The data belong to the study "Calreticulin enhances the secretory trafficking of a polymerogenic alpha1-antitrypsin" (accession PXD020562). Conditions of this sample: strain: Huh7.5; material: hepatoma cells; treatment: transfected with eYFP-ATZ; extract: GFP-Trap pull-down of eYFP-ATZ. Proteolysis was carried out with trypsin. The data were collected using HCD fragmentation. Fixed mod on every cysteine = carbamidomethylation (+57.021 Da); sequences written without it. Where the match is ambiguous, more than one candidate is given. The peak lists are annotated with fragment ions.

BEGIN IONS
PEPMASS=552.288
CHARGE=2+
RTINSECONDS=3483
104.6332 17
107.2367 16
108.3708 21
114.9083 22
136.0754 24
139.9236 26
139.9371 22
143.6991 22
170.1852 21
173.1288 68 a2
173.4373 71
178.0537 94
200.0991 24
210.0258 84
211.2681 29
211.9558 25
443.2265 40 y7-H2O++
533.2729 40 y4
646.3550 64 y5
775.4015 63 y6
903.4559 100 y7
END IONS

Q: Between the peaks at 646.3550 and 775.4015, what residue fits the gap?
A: That is a gap of 129.0465, so it matches glutamate (E) (residue mass 129.0426).

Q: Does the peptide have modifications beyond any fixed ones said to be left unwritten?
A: No modifications to list.

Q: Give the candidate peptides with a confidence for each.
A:
1. SLQELEQTR (prob. 0.99)